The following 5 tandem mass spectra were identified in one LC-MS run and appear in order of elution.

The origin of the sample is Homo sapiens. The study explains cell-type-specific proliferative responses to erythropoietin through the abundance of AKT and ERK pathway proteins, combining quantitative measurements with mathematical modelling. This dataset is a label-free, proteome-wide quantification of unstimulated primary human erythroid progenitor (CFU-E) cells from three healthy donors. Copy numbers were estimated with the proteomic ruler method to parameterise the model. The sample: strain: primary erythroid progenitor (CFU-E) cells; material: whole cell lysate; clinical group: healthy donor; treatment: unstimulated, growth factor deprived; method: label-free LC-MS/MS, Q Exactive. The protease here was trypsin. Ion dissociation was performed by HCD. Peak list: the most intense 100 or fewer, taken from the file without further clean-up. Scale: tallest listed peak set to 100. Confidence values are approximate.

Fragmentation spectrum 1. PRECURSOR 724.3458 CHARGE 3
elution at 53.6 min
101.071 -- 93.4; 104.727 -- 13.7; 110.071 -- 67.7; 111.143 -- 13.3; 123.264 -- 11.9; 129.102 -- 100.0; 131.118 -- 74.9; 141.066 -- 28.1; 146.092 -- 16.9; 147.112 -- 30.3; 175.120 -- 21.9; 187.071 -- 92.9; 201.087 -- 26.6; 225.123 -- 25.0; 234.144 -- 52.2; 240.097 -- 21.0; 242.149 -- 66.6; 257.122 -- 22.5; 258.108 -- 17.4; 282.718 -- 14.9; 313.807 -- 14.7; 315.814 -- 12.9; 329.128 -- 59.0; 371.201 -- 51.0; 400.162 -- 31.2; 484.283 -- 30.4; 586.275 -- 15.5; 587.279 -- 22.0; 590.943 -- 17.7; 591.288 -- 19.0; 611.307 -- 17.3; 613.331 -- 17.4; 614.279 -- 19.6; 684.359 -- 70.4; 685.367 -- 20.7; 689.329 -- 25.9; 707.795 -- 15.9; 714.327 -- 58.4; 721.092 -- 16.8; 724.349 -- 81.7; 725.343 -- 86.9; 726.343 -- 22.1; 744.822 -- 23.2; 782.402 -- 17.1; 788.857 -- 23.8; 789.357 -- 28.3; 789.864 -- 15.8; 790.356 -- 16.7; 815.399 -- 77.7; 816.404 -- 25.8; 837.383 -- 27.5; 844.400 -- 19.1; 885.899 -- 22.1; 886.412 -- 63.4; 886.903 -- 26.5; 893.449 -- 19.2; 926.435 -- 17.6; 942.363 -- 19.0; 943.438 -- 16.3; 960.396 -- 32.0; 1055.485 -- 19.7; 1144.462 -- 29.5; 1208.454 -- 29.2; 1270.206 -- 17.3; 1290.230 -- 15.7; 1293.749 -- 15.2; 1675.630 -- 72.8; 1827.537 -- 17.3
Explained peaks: 147.112 is y1+, 234.144 is y2+, 371.201 is y3+, 484.283 is y4+, 613.331 is y5+, 684.359 is y6+, 815.399 is y7+, 187.071 is b2+, 258.108 is b3+, 586.275 is b6+, 714.327 is b7+, 614.279 is b11++, 129.102 is y1-H2O+, 926.435 is y8-NH3+, 591.288 is y10-H2O++, 240.097 is b3-H2O+, 101.071 is immonium Q, 110.071 is immonium H, 587.279 is b6+ M+1, 685.367 is y6+ M+1, 816.404 is y7+ M+1
Proposed peptides: {"ADAEKAQEQQQQMAELHSK via the M+1 peak": "90%"}
Explained intensity: 41%
Residues the ladder does not order: A1-D2, E4-A6, E8-Q11

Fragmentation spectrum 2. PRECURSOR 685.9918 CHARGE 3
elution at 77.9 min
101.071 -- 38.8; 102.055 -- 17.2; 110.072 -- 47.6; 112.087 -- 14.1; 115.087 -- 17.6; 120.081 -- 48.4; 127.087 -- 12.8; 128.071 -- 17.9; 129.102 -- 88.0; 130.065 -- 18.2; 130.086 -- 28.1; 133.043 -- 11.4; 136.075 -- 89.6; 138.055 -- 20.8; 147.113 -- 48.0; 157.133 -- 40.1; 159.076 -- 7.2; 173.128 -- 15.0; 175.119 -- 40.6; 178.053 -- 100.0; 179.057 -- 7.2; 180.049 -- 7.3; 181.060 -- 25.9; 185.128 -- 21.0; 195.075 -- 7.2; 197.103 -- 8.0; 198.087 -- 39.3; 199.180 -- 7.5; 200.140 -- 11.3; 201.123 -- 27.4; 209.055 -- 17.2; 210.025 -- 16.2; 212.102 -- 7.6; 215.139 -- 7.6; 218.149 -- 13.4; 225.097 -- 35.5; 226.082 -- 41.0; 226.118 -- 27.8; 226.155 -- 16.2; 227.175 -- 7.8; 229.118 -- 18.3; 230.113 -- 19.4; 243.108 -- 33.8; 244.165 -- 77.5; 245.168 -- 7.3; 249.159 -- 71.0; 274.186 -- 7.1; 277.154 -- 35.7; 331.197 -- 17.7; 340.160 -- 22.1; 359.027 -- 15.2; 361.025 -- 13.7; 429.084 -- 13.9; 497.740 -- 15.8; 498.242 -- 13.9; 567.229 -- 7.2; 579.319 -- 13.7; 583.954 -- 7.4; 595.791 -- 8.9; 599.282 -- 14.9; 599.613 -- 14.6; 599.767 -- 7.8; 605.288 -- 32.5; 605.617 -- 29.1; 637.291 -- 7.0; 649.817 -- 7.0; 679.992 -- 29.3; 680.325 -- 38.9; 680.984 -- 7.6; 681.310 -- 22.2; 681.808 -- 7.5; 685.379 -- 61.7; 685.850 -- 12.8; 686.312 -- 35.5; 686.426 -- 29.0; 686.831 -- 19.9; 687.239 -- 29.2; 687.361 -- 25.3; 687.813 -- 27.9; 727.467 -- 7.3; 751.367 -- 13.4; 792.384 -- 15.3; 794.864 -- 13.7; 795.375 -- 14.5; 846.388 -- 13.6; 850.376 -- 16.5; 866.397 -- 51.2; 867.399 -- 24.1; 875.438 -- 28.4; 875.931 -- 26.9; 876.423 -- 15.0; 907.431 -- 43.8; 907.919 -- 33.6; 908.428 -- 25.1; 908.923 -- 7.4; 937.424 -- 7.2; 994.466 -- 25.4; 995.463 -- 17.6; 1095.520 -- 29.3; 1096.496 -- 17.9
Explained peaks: 147.113 is y1+, 244.165 is y2+, 331.197 is y3+, 792.384 is y7+, 681.310 is y12++, 794.864 is y14++, 907.431 is y16++, 605.288 is y16+++, 243.108 is b2+, 340.160 is b3+, 129.102 is y1-H2O+, 130.086 is y1-NH3+, 226.155 is y2-H2O+, 225.097 is b2-H2O+, 226.082 is b2-NH3+, 850.376 is b8-NH3+, 101.071 is a1+, 679.992 is precursor-H2O+++, 110.072 is immonium H, 133.043 is immonium C(cam), 245.168 is y2+ M+1, 605.617 is y16+++ M+1, 680.325 is precursor-H2O+++ M+1, 681.808 is y12++ M+1
Proposed peptides: {"QNPQNIGDHM(ox)LTC(cam)SLSPK": "99%"}
Precursor error: +1.1 ppm
Explained intensity: 32%
Residues the ladder does not order: Q1-N2, N5-I6, G7-L11, T12-L15

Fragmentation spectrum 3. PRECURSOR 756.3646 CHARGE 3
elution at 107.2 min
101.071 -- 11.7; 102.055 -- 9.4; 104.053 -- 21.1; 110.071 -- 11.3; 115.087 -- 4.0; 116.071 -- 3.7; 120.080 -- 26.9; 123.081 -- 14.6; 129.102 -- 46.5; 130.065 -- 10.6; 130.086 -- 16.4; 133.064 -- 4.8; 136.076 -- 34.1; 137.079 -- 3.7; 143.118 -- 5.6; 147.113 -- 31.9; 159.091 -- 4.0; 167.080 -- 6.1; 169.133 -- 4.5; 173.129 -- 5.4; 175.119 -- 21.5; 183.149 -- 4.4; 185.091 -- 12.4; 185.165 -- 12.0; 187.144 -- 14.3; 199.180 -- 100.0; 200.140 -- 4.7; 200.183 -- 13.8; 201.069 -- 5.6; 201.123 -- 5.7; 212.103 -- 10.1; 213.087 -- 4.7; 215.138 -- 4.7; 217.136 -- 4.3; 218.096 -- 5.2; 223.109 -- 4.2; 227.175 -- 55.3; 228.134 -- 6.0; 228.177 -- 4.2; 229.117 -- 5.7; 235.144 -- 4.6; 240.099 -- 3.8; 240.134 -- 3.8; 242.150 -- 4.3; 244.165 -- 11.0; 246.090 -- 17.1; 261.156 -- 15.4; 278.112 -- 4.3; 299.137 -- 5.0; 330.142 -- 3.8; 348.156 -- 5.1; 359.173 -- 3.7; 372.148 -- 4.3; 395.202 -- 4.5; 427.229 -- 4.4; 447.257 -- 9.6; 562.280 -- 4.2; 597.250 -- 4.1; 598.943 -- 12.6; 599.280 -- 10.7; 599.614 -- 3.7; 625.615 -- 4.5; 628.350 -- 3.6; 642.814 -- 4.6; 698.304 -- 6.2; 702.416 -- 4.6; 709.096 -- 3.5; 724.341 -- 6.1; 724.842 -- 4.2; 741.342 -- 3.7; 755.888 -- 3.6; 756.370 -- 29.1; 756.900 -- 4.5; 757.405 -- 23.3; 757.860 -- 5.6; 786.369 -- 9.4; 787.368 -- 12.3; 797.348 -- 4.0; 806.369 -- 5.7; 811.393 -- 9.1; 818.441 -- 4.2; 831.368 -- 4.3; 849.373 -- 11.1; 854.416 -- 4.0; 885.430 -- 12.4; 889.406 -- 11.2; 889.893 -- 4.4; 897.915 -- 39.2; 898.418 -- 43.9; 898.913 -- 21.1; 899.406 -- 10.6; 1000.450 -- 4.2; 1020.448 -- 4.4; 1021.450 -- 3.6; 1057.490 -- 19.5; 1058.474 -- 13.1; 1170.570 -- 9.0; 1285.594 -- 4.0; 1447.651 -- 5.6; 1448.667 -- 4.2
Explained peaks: 147.113 is y1+, 261.156 is y2+, 447.257 is y4+, 562.280 is y5+, 786.369 is y7+, 885.430 is y8+, 1000.450 is y9+, 1057.490 is y10+, 1170.570 is y11+, 642.814 is y12++, 1447.651 is y13+, 724.341 is y13++, 849.373 is y15++, 897.915 is y16++, 1020.448 is y18++, 227.175 is b2+, 129.102 is y1-H2O+, 130.086 is y1-NH3+, 797.348 is y14-NH3++, 889.406 is y16-NH3++, 199.180 is a2+, 167.080 is int(PS-H2O), 185.091 is int(PS), 200.140 is int(NL-CO), 212.103 is int(NP), 218.096 is int(MN-CO), 228.134 is int(NL), 246.090 is int(MN), 278.112 is int(YN), 330.142 is int(PSY-H2O), 348.156 is int(PSY), 359.173 is int(IMN), 104.053 is immonium M, 110.071 is immonium H, 136.076 is immonium Y, 137.079 is immonium Y M+1, 200.183 is a2+ M+1, 228.177 is b2+ M+1, 724.842 is y13++ M+1, 787.368 is y7+ M+1, 898.418 is y16++ M+1, 898.913 is y16++ M+2
Proposed peptides: {"LIMNPSYYNLGDVSHDSVNK via the M+1 peak": "90%"}
Explained intensity: 61%
Residues the ladder does not order: M3-N4, S6-Y7, S14-H15, S17-V18

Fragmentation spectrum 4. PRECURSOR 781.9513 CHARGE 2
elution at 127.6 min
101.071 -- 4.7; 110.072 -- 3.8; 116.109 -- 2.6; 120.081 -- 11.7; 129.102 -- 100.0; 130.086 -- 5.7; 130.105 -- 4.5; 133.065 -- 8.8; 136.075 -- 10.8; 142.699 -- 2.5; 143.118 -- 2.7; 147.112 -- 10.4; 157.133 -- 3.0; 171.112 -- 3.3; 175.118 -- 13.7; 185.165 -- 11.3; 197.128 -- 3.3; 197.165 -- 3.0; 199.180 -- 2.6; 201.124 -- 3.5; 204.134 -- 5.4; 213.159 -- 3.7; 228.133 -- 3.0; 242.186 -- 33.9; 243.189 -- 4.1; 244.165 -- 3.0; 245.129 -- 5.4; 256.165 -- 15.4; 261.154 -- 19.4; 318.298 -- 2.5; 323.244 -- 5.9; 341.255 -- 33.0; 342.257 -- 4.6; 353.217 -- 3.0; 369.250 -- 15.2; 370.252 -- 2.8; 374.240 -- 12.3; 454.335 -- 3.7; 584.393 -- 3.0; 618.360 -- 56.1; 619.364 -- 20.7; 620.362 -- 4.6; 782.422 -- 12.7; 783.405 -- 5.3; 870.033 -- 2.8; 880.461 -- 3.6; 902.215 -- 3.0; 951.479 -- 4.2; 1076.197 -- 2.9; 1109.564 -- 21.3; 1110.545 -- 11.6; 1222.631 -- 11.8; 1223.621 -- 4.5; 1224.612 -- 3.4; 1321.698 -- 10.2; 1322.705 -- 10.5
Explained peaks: 147.112 is y1+, 204.134 is y2+, 261.154 is y3+, 374.240 is y4+, 618.360 is y6+, 880.461 is y8+, 951.479 is y9+, 1109.564 is y11+, 1222.631 is y12+, 1321.698 is y13+, 242.186 is b2+, 341.255 is b3+, 454.335 is b4+, 129.102 is y1-H2O+, 130.086 is y1-NH3+, 323.244 is b3-H2O+, 143.118 is int(LG-CO), 171.112 is int(LG), 185.165 is int(VL-CO), 213.159 is int(VL), 228.133 is int(LGG), 245.129 is int(PF), 120.081 is immonium F, 130.105 is y1-H2O+ M+1, 243.189 is b2+ M+1, 342.257 is b3+ M+1, 619.364 is y6+ M+1, 620.362 is y6+ M+2, 1322.705 is y13+ M+1
Proposed peptides: {"LKVLGTAFDPFLGGK": "99%"}
Precursor error: +0.8 ppm
Explained intensity: 74%
Residues the ladder does not order: L1-K2, G5-T6, F8-D9, P10-F11

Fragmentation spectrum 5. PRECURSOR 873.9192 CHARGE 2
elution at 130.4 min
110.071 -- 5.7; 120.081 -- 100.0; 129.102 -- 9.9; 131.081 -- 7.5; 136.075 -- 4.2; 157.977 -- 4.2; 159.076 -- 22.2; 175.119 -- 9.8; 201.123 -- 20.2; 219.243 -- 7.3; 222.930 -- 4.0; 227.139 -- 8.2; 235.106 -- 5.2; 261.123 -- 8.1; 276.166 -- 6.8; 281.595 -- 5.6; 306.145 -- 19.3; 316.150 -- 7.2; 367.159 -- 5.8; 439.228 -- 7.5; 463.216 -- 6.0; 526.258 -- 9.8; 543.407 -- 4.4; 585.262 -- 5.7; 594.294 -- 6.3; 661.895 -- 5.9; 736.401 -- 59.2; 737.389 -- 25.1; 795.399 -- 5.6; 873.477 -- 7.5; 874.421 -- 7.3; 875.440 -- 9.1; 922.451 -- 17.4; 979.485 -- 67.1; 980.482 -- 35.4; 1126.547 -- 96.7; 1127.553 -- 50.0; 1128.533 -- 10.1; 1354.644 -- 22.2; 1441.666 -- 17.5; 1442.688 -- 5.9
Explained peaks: 175.119 is y1+, 276.166 is y2+, 439.228 is y3+, 526.258 is y4+, 736.401 is y6+, 922.451 is y8+, 979.485 is y9+, 1126.547 is y10+, 1354.644 is y12+, 1441.666 is y13+, 159.076 is b2+, 306.145 is b3+, 131.081 is a2+, 201.123 is int(LS), 235.106 is int(FS), 316.150 is int(SN(deam)L), 463.216 is int(FSN(deam)L), 120.081 is immonium F, 136.075 is immonium Y, 980.482 is y9+ M+1, 1127.553 is y10+ M+1
Proposed peptides: {"SAFSN(deam)LFGGEPLSYTR": "99%"}
Precursor error: -1.3 ppm
Explained intensity: 80%
Residues the ladder does not order: S1-A2, N5-L6, G9-E10, P11-L12